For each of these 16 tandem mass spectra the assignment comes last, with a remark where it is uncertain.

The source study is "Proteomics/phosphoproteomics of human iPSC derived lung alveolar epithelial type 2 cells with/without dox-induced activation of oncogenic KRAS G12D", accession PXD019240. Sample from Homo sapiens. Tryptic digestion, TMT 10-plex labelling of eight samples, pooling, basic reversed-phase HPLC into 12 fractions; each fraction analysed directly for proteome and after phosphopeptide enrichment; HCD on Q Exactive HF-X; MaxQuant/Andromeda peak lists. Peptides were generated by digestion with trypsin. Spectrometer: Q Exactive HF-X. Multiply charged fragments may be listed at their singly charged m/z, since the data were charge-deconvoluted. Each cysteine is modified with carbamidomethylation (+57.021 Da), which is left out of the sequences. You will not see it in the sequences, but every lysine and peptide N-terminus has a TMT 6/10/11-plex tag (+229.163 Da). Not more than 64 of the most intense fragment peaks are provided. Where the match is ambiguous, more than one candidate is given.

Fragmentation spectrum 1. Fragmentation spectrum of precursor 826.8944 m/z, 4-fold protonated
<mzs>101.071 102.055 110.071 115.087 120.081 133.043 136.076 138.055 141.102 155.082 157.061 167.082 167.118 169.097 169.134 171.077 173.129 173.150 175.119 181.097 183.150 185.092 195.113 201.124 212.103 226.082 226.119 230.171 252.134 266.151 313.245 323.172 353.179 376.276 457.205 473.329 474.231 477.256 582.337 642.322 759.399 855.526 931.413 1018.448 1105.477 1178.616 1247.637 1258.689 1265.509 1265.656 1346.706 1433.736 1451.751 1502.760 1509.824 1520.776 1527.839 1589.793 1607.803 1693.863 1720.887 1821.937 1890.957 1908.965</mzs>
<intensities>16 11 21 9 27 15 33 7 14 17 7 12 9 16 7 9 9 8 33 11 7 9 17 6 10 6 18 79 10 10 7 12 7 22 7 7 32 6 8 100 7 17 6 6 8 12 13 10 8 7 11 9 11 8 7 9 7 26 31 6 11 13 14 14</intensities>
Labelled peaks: y1+ +R (175.119); y4+ +PSD (474.231); y6+ +PA (642.322); y9+ +SSD (931.413); y10+ +S (1018.448); y11+ +S (1105.477); y12+ +C (1265.509); b6++ (477.256); b9+ +PGA (1178.616); b10+ +S (1265.656); b12+ +VS (1451.751); y4-NH3+ (457.205); b6-H3PO4+ (855.526); b10-H2O+ (1247.637); b11-H2O+ (1346.706); b12-H2O+ (1433.736); b13-H2O+ (1520.776); b14-H3PO4+ (1527.839); b14-H2O+ (1607.803); b15-H2O+ (1720.887); b16-H2O+ (1821.937); b17-H2O+ (1908.965); int. PGA (226.119); int. PAP (266.151); C(cam) immonium (133.043); cleaved tag (230.171)
Suggested sequence: VTSLRS(+79.97)PGASVSSSLTSLCSSSSDPAPSDR 65% / VT(+79.97)SLRSPGASVSSSLTSLCSSSSDPAPSDR 15% / VTS(+79.97)LRSPGASVSSSLTSLCSSSSDPAPSDR 10%
Source protein: NHS-like protein 3 (NHSL3, Q9P206)

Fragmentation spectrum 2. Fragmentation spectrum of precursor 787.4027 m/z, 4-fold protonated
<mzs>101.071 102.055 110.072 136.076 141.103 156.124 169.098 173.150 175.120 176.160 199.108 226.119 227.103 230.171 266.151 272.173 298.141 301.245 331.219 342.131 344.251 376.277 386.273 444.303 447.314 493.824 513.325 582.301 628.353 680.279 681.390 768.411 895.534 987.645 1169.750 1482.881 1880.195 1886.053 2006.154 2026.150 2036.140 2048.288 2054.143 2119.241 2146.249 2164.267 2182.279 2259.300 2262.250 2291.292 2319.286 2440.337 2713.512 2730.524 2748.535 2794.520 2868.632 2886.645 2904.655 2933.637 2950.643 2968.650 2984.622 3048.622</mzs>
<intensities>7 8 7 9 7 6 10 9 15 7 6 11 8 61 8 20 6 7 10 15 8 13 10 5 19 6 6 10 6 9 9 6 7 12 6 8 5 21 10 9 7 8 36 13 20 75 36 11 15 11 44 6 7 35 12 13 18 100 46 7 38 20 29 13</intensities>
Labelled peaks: y1+ +K (376.277); y2+ +A (447.314); b1+ +T (331.219); b2+ +I (444.303); y13-CH4SO+ (2006.154); y14-CH4SO+ (2119.241); b3-H3PO4+ (513.325); b4-H3PO4+ (628.353); Q immonium (101.071); E immonium (102.055); cleaved tag (230.171)
Suggested sequence: TIS(+79.97)DGT(+79.97)ISASKQESGKM(+15.99)DAK 35% / TIS(+79.97)DGTISASKQES(+79.97)GKM(+15.99)DAK 15% / TIS(+79.97)DGTIS(+79.97)ASKQESGKM(+15.99)DAK 15% / TIS(+79.97)DGTISAS(+79.97)KQESGKM(+15.99)DAK 10%

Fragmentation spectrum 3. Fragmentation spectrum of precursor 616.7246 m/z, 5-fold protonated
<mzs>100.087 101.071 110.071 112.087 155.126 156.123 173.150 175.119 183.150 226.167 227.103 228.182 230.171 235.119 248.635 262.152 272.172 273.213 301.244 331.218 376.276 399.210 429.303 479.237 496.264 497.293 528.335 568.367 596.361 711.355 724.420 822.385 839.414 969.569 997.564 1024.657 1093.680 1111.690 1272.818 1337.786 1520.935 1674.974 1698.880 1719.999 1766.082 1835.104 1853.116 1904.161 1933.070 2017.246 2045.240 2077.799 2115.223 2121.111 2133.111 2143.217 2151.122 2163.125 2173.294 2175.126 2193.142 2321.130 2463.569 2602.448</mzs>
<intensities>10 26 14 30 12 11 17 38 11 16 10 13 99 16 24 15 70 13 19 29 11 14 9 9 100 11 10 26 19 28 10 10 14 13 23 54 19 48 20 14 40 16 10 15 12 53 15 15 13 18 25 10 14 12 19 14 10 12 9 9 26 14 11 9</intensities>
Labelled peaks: y1+ +R (175.119); y2+ +S (262.152); y3+ +H (399.210); y4+ +P (496.264); y4++ (248.635); y6+ +SQ (711.355); y7+ +Q (839.414); b1+ +T (331.218); y4-NH3+ (479.237); y7-NH3+ (822.385); b3-H3PO4+ (497.293); b4-H3PO4+ (596.361); b6-H3PO4+ (1024.657); b7-H3PO4+ (1111.690); b9-H3PO4+ (1337.786); b11-H3PO4+ (1766.082); b12-H3PO4+ (1933.070); b14-H3PO4+ (2143.217); Q immonium (101.071); H immonium (110.071); R-NH3 immonium (112.087); cleaved tag (230.171)
Suggested sequence: TPS(+79.97)VAKSPEAKS(+79.97)PLQSQPHSR 90% / TPSVAKS(+79.97)PEAKS(+79.97)PLQSQPHSR 10%
Explained intensity: 47%
Bond coverage: 7 of 20
Source protein: Ena/VASP-like protein (EVL, Q9UI08)

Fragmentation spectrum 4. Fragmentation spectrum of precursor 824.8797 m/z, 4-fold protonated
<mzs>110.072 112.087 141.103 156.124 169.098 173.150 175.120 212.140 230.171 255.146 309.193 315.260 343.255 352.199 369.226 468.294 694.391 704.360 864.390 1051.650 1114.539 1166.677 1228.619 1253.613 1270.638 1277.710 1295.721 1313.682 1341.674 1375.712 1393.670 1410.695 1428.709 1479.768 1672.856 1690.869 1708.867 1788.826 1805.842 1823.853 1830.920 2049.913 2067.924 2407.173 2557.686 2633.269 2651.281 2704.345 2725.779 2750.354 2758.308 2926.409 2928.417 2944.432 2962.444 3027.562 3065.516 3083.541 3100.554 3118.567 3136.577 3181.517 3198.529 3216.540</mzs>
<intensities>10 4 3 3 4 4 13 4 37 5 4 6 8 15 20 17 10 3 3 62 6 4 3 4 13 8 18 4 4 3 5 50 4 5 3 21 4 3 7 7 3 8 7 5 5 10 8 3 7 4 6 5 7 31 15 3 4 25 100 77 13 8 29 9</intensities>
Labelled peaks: y1+ +R (175.120); y3+ +PP (369.226); y4+ +V (468.294); y6+ +PE (694.391); y7+ +K (1051.650); y8+ +D (1166.677); y9+ +E (1295.721); b1+ +I (343.255); b4+ +SNC (704.360); b5+ +C (864.390); b7+ +IH (1114.539); b8+ +R (1270.638); b9+ +A (1341.674); y2-NH3+ (255.146); y3-NH3+ (352.199); y9-H2O+ (1277.710); y11-H3PO4+ (1479.768); y13-H3PO4+ (1690.869); b8-NH3+ (1253.613); b10-H3PO4+ (1410.695); a1+ (315.260); a9+ (1313.682); H immonium (110.072); R-NH3 immonium (112.087); cleaved tag (230.171)
Suggested sequence: ISNCCIHRAS(+79.97)PNS(+79.97)DEDKPEVPPR 99%
Explained intensity: 43%
Bond coverage: 13 of 22
Source protein: ERBB receptor feedback inhibitor 1 (ERRFI1, Q9UJM3)

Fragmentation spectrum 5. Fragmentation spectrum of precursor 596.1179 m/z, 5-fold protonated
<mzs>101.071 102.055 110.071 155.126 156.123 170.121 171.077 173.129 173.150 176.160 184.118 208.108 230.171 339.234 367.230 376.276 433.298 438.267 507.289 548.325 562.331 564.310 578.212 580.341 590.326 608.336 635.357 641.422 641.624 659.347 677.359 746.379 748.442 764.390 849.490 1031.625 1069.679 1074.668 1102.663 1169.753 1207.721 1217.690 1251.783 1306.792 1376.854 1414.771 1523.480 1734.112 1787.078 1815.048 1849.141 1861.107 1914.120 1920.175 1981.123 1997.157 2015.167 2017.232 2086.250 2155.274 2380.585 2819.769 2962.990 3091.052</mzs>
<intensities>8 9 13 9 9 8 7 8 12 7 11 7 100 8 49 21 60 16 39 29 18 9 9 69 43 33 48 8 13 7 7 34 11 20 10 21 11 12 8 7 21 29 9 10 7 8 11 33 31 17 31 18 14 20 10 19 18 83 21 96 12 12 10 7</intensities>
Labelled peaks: y1+ +K (376.276); y2+ +G (433.298); y3+ +D (548.325); y4+ +S (635.357); y5+ +I (748.442); y6+ +T (849.490); y9+ +AKV (1376.854); y10+ +K (1734.112); y11+ +D (1849.141); y12+ +A (1920.175); y13+ +P (2017.232); b1+ +H (367.230); b1++ (184.118); b2+ +A (438.267); y14-H3PO4+ (2086.250); b3-H2O+ (507.289); b4-H2O+ (608.336); a1+ (339.234); int. PADKAK (1069.679); H immonium (110.071); cleaved tag (230.171)
Suggested sequence: HASTS(+79.97)S(+79.97)PADKAKVTISDGK 45% / HAS(+79.97)TSS(+79.97)PADKAKVTISDGK 30% / HAST(+79.97)SS(+79.97)PADKAKVTISDGK 10% / HAS(+79.97)TS(+79.97)SPADKAKVTISDGK 5%
Source protein: E3 ubiquitin-protein ligase UBR4 (UBR4, Q5T4S7)

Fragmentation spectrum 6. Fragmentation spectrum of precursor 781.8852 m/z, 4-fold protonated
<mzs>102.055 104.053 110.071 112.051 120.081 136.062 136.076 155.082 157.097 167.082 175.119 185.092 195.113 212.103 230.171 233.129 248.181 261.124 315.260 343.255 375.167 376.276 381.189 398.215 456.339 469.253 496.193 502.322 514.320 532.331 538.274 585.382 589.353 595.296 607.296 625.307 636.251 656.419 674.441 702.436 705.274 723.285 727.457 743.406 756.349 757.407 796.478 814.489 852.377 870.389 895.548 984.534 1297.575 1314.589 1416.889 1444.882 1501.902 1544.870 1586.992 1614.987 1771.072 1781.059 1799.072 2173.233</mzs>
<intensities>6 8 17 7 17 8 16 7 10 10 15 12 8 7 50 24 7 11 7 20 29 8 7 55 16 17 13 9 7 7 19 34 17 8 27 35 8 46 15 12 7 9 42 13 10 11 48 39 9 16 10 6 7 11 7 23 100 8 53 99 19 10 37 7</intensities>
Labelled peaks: y1+ +R (175.119); y4+ +PGS(+79.97) (496.193); b1+ +L (343.255); b2+ +L (456.339); b3+ +E (585.382); b4+ +A (656.419); b5+ +A (727.457); b6+ +S (814.489); b10+ (1444.882); b11+ +G (1501.902); b12+ +L (1614.987); b14+ +PS (1799.072); b17+ +PYN (2173.233); y4-H3PO4+ (398.215); y5-H3PO4+ (469.253); y6-H3PO4+ (636.251); y7-H3PO4+ (723.285); b6-H2O+ (796.478); b7-H2O+ (895.548); b14-H2O+ (1781.059); a1+ (315.260); a10+ (1416.889); a12+ (1586.992); a14+ (1771.072); int. PG (155.082); int. PS-CO (157.097); int. PS-H2O (167.082); int. PS (185.092); int. PY-CO (233.129); int. PY (261.124); int. PYN (375.167); int. SKG (502.322); int. SSK-H2O (514.320); int. SSK (532.331); int. SSKG (589.353); E immonium (102.055); M immonium (104.053); Y immonium (136.076); cleaved tag (230.171)
Suggested sequence: LLEAASVSSKGLPSPYNMSS(+79.97)APGS(+79.97)R 85% / LLEAASVSSKGLPSPYNMS(+79.97)SAPGS(+79.97)R 10%
Explained intensity: 76%
Bond coverage: 13 of 24
Source protein: Desmoplakin (DSP, P15924)

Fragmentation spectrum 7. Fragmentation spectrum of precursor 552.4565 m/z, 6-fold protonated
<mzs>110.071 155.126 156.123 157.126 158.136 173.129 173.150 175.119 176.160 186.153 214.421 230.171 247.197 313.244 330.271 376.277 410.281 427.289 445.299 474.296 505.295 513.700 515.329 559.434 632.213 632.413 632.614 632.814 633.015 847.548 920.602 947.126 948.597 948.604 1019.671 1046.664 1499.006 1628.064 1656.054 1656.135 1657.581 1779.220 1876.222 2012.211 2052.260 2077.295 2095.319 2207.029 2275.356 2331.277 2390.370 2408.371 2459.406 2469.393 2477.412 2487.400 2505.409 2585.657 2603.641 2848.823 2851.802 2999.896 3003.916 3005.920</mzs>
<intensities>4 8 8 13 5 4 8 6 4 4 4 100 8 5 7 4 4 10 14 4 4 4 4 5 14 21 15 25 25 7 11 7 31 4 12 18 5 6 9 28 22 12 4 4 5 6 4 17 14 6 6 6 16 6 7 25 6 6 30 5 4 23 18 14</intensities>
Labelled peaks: nothing assigned
Suggested sequence: no confident match

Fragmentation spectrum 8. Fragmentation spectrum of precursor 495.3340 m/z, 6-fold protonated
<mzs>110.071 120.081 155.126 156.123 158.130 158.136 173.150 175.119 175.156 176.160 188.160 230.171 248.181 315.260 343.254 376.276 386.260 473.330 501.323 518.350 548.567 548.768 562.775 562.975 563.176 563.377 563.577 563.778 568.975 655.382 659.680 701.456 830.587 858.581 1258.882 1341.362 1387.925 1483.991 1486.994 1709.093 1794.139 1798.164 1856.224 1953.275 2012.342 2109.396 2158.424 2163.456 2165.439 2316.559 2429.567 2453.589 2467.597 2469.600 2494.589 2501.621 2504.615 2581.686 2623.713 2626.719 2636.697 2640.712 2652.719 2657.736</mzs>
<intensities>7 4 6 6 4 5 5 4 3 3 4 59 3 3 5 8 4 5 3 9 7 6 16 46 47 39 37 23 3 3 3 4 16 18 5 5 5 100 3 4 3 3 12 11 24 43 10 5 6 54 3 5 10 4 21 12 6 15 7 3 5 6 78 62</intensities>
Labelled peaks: y1+ +K (376.276); y3+ +PK (830.587); y5+ +AK (1258.882); y6+ +E (1387.925); y7+ +V (1486.994); y10+ +PAK (2012.342); y11+ +P (2109.396); b1+ +L (343.254); b3+ +SA (501.323); b4+ +K (858.581); b10+ (1709.093); a1+ (315.260); a3+ (473.330); precursor++ (1483.991); cleaved tag (230.171)
Suggested sequence: LSAKPPAKVEAKPKK 99%
Explained intensity: 32%
Bond coverage: 9 of 14
Source protein: Non-histone chromosomal protein HMG-14 (HMGN1, P05114)

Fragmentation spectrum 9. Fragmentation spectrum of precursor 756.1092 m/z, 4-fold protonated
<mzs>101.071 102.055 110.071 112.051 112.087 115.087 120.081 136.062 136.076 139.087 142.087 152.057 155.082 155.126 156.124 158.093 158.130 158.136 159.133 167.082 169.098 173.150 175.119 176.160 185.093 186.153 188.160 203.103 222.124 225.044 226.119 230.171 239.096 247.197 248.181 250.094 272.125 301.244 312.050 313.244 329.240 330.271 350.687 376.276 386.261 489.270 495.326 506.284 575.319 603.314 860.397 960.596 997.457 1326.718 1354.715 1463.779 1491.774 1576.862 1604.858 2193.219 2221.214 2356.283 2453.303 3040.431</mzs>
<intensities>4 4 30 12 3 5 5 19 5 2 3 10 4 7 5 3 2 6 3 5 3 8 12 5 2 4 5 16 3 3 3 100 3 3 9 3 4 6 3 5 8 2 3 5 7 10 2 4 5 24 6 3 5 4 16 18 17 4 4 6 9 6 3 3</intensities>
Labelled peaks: y2+ +PS (203.103); b1+ +V (329.240); b2+ +C (489.270); b3+ +N (603.314); b5+ +PC (860.397); b6+ +H (997.457); b7+ +K (1354.715); b8+ +H (1491.774); b9+ +L (1604.858); b12+ +MKQ (2221.214); y2-H2O+ (185.093); y3-H3PO4+ (272.125); b14-H3PO4+ (2453.303); a1+ (301.244); a3+ (575.319); a7+ (1326.718); a8+ (1463.779); a9+ (1576.862); a12+ (2193.219); Q immonium (101.071); H immonium (110.071); Y immonium (136.076); cleaved tag (230.171)
Suggested sequence: VCNPCHKHLMKQYS(+79.97)TS(+79.97)PS 70% / VCNPCHKHLMKQYST(+79.97)S(+79.97)PS 15% / VCNPCHKHLMKQY(+79.97)STS(+79.97)PS 5%

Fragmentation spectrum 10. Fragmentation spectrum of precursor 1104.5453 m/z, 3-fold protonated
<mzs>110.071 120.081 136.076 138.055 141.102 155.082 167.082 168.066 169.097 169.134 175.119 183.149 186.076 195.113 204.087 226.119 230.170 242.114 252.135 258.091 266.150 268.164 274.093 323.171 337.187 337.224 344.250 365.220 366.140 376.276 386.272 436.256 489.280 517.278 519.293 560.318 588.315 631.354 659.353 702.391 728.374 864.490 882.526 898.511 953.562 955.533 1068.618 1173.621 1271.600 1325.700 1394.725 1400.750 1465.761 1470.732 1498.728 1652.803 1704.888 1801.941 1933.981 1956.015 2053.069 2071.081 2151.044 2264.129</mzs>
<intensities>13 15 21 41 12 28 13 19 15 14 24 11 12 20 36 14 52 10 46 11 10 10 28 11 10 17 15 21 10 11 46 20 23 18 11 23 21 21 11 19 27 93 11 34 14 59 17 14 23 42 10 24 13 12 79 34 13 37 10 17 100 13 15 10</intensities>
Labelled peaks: nothing assigned
Suggested sequence: unassigned

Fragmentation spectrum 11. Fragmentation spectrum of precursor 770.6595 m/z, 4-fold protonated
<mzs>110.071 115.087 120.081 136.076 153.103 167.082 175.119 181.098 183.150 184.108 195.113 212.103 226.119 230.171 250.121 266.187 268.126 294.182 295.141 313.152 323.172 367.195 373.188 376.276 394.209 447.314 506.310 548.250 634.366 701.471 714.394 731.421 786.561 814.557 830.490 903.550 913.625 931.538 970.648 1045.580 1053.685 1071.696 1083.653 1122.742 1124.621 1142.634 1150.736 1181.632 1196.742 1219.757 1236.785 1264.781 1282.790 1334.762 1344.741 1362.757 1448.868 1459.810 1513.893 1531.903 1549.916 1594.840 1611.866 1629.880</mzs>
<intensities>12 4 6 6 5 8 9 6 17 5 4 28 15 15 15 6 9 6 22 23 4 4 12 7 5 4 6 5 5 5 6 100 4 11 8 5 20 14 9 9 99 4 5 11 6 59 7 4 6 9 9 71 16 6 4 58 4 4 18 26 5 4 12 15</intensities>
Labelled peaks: y1+ +R (175.119); y4+ +FIA (506.310); y5+ +Q (634.366); y6+ +P (731.421); y7+ +V (830.490); y8+ +T (931.538); y9+ +N (1045.580); y10+ +P (1142.634); b2+ +NK (701.471); b3+ +L (814.557); b4+ +V (913.625); b5+ +G (970.648); b8+ +T(+79.97)PN (1362.757); b9+ +P (1459.810); y6-NH3+ (714.394); y10-H2O+ (1124.621); y12-H2O+ (1334.762); b6-H3PO4+ (1053.685); b7-H3PO4+ (1150.736); b8-H3PO4+ (1264.781); b8-H2O+ (1344.741); b10-H3PO4+ (1448.868); b11-H3PO4+ (1629.880); a3+ (786.561); int. PN-CO (184.108); int. PN (212.103); int. PQ (226.119); int. PNT-H2O (295.141); int. PNT (313.152); int. PQF (373.188); F immonium (120.081); cleaved tag (230.171)
Suggested sequence: NKLVGT(+79.97)PNPST(+79.97)PLPNTVPQFIAR 60% / NKLVGTPNPS(+79.97)T(+79.97)PLPNTVPQFIAR 30% / NKLVGT(+79.97)PNPS(+79.97)TPLPNTVPQFIAR 10%
Source protein: RNA-binding protein with multiple splicing (RBPMS, Q93062)

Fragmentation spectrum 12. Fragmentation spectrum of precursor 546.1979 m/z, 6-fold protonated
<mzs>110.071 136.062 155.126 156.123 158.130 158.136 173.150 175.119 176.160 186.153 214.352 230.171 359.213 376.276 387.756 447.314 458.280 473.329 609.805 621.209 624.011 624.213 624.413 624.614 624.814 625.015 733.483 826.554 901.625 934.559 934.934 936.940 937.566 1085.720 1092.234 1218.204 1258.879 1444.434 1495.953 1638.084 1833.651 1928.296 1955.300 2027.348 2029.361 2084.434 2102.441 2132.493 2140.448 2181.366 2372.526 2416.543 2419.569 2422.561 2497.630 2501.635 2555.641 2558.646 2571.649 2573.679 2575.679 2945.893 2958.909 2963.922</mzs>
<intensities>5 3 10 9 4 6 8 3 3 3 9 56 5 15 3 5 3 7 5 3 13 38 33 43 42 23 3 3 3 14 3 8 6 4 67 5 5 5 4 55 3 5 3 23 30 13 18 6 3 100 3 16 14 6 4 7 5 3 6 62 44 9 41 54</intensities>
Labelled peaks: nothing assigned
Suggested sequence: unidentified

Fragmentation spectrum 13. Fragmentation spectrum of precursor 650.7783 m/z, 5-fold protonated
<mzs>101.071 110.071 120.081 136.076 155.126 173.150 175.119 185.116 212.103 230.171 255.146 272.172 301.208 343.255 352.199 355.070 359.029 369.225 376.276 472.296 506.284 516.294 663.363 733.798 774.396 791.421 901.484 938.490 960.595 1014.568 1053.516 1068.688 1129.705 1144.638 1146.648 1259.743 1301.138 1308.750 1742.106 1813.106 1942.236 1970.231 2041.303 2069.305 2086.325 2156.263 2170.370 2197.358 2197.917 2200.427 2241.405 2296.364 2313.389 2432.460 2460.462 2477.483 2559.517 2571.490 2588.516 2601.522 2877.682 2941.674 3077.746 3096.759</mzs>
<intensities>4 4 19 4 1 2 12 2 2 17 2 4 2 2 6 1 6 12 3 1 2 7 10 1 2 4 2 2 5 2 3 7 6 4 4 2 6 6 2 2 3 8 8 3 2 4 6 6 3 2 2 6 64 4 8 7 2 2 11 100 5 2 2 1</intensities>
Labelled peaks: y1+ +R (175.119); y2+ +P (272.172); y3+ +P (369.225); y3++ (185.116); y4+ +F (516.294); y5+ +F (663.363); y6+ +Q (791.421); y7+ +F (938.490); y8+ +D (1053.516); b1+ +A (301.208); b12+ (1970.231); b13+ +V (2069.305); b14+ +Q (2197.358); y2-NH3+ (255.146); y3-NH3+ (352.199); y6-NH3+ (774.396); b10-NH3+ (1742.106); a12+ (1942.236); a13+ (2041.303); Q immonium (101.071); F immonium (120.081); cleaved tag (230.171)
Suggested sequence: APKAPRPPKQPNVQDFQFFPPR 99%
Explained intensity: 31%
Bond coverage: 11 of 21
Source protein: SWI/SNF-related matrix-associated actin-dependent regulator of chromatin subfamily A member 5 (SMARCA5, O60264)

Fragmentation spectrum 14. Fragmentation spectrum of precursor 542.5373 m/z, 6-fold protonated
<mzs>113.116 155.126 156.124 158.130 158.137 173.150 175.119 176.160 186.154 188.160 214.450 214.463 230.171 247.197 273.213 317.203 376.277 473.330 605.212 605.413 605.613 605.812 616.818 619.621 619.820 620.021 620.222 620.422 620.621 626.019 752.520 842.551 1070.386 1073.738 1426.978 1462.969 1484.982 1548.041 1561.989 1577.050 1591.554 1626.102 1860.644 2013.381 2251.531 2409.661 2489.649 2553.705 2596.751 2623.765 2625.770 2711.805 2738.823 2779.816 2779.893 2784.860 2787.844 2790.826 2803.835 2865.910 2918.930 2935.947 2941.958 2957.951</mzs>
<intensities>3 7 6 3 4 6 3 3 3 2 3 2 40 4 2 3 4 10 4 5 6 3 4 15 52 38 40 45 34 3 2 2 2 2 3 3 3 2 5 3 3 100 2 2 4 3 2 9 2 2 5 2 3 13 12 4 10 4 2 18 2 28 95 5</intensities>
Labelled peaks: y1+ +K (376.277); y2+ +P (473.330); y7+ (1426.978); b1+ +S (317.203); b4+ +PAK (842.551); cleaved tag (230.171)
Suggested sequence: SPAKPKAVKPKAAKPK 90%
Explained intensity: 9%
Bond coverage: 5 of 15
Source protein: Histone H1.5 (H1-5, P16401)

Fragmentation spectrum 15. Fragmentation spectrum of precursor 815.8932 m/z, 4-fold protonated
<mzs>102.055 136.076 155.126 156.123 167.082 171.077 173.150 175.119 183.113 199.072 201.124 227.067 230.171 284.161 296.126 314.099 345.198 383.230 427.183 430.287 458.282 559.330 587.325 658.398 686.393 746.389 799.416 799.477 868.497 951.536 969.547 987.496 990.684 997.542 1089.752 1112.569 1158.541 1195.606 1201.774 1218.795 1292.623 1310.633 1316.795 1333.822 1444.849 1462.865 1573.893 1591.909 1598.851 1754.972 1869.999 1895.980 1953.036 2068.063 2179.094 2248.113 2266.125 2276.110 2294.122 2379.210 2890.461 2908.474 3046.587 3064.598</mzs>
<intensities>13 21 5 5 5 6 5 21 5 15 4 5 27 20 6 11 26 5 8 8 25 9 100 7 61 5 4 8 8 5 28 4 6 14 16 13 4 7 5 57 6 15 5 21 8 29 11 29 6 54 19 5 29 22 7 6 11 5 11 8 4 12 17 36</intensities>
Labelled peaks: y1+ +R (175.119); y4+ +TKK (990.684); y5+ +V (1089.752); y6+ +E (1218.795); y7+ +D (1333.822); y8+ +E (1462.865); y9+ +E (1591.909); y10+ +Y (1754.972); y11+ +D (1869.999); b1+ +D (345.198); b2+ +I (458.282); b3+ +E (587.325); b4+ +V (686.393); b5+ +L (799.477); y6-NH3+ (1201.774); y7-NH3+ (1316.795); y8-H2O+ (1444.849); y9-H2O+ (1573.893); y12-H3PO4+ (1953.036); y13-H3PO4+ (2068.063); b6-H3PO4+ (868.497); b7-H3PO4+ (997.542); b8-H3PO4+ (1112.569); a2+ (430.287); a3+ (559.330); a4+ (658.398); int. VT-H2O (183.113); int. VT (201.124); E immonium (102.055); Y immonium (136.076); cleaved tag (230.171)
Suggested sequence: DIEVLS(+79.97)EDT(+79.97)DYEEDEVTKKR 99%
Explained intensity: 69%
Bond coverage: 14 of 19
Source protein: AT-rich interactive domain-containing protein 4B (ARID4B, Q4LE39)

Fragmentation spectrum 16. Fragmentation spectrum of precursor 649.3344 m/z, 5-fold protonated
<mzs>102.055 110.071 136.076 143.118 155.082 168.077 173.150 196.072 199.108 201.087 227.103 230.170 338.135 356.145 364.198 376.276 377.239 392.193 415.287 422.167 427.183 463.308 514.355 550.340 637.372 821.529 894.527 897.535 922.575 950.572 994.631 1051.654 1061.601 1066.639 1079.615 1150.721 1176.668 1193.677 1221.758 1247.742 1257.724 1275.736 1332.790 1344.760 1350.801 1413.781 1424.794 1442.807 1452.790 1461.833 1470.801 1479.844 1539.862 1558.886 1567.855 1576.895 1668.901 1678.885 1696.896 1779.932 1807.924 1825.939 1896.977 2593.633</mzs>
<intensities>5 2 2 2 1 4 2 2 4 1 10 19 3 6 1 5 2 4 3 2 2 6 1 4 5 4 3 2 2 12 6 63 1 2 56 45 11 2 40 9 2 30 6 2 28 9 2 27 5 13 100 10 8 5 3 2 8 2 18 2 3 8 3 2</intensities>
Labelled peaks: y1+ +K (376.276); y2+ +S (463.308); y3+ +S (550.340); y4+ +S (637.372); y5+ +K (994.631); y6+ +G (1051.654); y7+ +V (1150.721); y8+ +A (1221.758); y9+ +E (1350.801); y10+ +E (1479.844); y11+ +P (1576.895); b1+ +F (377.239); b3+ +SK (821.529); b4+ +E (950.572); b5+ +E (1079.615); b6+ +P (1176.668); b7+ +V (1275.736); y9-H2O+ (1332.790); y10-H2O+ (1461.833); y11-H2O+ (1558.886); b5-H2O+ (1061.601); b7-H2O+ (1257.724); b8-H3PO4+ (1344.760); a4+ (922.575); a7+ (1247.742); int. GP (155.082); int. EP-CO (199.108); int. EA (201.087); int. EP (227.103); int. EEP-H2O (338.135); int. EEP (356.145); int. GK (415.287); int. PEEA (427.183); int. VGK (514.355); E immonium (102.055); cleaved tag (230.170)
Suggested sequence: FSKEEPVS(+79.97)S(+79.97)GPEEAVGKSSSK 99%
Explained intensity: 65%
Bond coverage: 17 of 20
Source protein: Nucleolar protein 56 (NOP56, O00567)